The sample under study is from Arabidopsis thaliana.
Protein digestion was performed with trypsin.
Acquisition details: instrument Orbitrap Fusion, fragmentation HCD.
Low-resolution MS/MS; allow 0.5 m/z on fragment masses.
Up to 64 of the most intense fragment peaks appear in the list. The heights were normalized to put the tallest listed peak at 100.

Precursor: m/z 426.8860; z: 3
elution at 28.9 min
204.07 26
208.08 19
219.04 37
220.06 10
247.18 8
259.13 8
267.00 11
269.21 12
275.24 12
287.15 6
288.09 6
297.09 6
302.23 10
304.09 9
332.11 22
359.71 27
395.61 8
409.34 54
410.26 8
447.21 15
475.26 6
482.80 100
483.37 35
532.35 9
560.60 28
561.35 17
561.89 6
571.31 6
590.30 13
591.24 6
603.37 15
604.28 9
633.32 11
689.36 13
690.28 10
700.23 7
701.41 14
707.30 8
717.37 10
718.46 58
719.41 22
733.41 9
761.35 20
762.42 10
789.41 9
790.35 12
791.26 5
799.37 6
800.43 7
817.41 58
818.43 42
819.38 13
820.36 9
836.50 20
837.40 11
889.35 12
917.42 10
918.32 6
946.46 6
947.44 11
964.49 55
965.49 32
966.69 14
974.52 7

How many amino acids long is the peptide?
A total of 13 residues.

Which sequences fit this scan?
  GTGVFVDRDGAGK [99%]

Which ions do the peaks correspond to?
204.07 (y(2)), 275.24 (y(3)), 332.11 (y(4)), 447.21 (y(5)), 603.37 (y(6)), 302.23 (y(6)++), 718.46 (y(7)), 359.71 (y(7)++), 817.41 (y(8)), 409.34 (y(8)++), 964.49 (y(9)), 482.80 (y(9)++), 532.35 (y(10)++), 947.44 (b(9)), 799.37 (y(8)-H2O), 800.43 (y(8)-NH3), 946.46 (y(9)-H2O), 297.09 (b(4)-H2O), 287.15 (a(4)), 719.41 (y(7) 13C), 965.49 (y(9) 13C)

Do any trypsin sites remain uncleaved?
No cut occurred after R8, so the count is 1.

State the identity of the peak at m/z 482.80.
That's y(9)++ at m/z 482.80, in other words the last 9 residues (FVDRDGAGK), charge 2+.

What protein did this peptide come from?
Glyceraldehyde-3-phosphate dehydrogenase GAPA2, chloroplastic (GAPA2, Q9LPW0), residues 161 to 173; the same sequence is also encoded elsewhere (other genes: 1).